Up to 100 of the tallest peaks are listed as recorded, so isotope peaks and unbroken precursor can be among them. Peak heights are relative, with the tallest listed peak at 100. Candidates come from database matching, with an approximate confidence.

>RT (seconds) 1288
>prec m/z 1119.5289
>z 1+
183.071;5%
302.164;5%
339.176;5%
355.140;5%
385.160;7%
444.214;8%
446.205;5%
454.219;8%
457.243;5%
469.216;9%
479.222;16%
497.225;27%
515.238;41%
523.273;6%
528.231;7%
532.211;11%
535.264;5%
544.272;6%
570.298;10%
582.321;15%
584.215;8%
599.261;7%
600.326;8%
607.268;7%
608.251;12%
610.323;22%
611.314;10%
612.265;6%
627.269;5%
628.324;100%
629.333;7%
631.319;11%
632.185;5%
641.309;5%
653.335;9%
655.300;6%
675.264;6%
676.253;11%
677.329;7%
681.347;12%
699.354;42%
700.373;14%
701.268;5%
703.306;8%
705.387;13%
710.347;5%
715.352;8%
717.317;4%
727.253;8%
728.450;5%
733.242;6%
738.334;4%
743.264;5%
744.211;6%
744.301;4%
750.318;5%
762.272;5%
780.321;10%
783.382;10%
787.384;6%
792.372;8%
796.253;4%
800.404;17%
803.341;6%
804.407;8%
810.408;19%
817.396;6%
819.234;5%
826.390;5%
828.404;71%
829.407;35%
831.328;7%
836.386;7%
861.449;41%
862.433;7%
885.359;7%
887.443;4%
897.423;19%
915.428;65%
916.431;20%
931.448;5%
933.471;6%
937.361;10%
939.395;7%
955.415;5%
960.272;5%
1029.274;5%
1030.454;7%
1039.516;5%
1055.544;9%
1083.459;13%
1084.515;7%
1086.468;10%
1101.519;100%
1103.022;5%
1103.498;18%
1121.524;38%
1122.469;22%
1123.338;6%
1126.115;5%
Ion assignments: 804.407 y7 | 861.449 y8 +G | 444.214 b4 | 515.238 b5 +A | 628.324 b6 +L | 699.354 b7 +A | 828.404 b8 +E | 915.428 b9 +S | 787.384 y7-NH3 | 497.225 b5-H2O | 610.323 b6-H2O | 611.314 b6-NH3 | 681.347 b7-H2O | 810.408 b8-H2O | 897.423 b9-H2O | 600.326 a6 | 800.404 a8 | 887.443 a9 | 1101.519 p-H2O | 629.333 b6 M+1 | 829.407 b8 M+1 | 916.431 b9 M+1
Likeliest peptide: EEGKALAESW (99%)
PTMs: none | Formula: C49H74N12O18 | Precursor error: -2.5 ppm | Intensity explained: 53% | Bond coverage: 8 of 9 | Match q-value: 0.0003 | Protein: GTP-binding protein Rheb (RHEB, Q15382) | Position in protein: 132-141 | Residues whose order the peaks leave open: none

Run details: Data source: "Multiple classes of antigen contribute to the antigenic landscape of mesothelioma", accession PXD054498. The specimen is from Homo sapiens. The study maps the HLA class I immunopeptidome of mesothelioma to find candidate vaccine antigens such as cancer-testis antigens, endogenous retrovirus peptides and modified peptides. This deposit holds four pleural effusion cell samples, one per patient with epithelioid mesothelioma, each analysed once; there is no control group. Recorded for this sample: material: pleural effusion cells; clinical group: epithelioid malignant pleural mesothelioma; extract: HLA class I peptides (W6/32 immunoprecipitation). No protease digestion was performed before the peptides were measured. Measurements were performed with Bruker Daltonics timsTOF series as the instrument.